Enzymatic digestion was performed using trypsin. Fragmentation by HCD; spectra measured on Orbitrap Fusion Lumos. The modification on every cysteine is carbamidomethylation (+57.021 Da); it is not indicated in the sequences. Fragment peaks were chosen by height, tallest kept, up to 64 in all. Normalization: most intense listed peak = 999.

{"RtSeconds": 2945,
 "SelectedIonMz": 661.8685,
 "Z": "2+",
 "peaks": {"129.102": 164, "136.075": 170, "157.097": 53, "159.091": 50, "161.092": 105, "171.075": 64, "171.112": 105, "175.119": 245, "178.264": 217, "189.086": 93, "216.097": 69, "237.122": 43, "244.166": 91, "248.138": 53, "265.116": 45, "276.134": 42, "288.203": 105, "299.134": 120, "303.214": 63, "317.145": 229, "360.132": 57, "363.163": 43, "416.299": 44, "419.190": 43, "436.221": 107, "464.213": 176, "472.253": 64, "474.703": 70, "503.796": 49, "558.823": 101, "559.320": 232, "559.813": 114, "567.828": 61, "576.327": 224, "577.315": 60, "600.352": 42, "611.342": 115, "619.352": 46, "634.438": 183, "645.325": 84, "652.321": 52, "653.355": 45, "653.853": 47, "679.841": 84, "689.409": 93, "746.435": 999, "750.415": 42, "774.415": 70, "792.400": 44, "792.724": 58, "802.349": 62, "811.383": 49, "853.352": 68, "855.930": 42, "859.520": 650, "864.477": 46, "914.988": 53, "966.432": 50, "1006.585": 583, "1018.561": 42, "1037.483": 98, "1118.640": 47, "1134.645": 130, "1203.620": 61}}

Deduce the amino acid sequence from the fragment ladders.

A neutral mass of 1321.722 Da follows from the precursor at m/z 661.8685 with charge 2+.

The y-ion series, read from the C-terminus, with a start of 19.018 (water plus a proton):
y1 175.119: +156.101 = R
y2 303.214: +128.095 = K
y3 416.299: +113.085 = L/I
y4 576.327: +160.028 = C(+57.02)
y5 689.409: +113.082 = L/I
y6 746.435: +57.026 = G
y7 859.520: +113.085 = L/I
y8 1006.585: +147.065 = F
y9 1134.645: +128.060 = Q
Spacing between the final y ion and MH+: 188.08 = a gap consistent with S + T

Take a proton (1.007) as the start and read the b series from the N-terminus:
b2 189.086: +188.079 = a gap consistent with G + M, or S + T
b3 317.145: +128.059 = Q
b4 464.213: +147.068 = F

So far the sequence reads {188.079}QFLGLCLKR, with masses in place of the unread parts. Each L may be isoleucine.

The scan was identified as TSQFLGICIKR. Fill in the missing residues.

188.079: TS, 188.080 by calculation
Whole peptide: calculated 1321.718 Da, measured 1321.722.

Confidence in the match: very high
Peak identities: 746.435 -> y6, 859.520 -> y7, 1006.585 -> y8, 175.119 -> y1, 317.145 -> b3, 576.327 -> y4, 464.213 -> b4, 1134.645 -> y9, 299.134 -> b3-H2O, 611.342 -> y10 2+, 436.221 -> a4, 171.112 -> int. LG, 161.092 -> a2, 689.409 -> y5, 189.086 -> b2, 216.097 -> int. SQ, 171.075 -> b2-H2O, 303.214 -> y2, 567.828 -> y9 2+, 248.138 -> int. QF-CO, 503.796 -> y8 2+, 653.853 -> parent-NH3 2+ 13C, 653.355 -> parent-NH3 2+, 416.299 -> y3, 363.163 -> int. SQF, 276.134 -> int. QF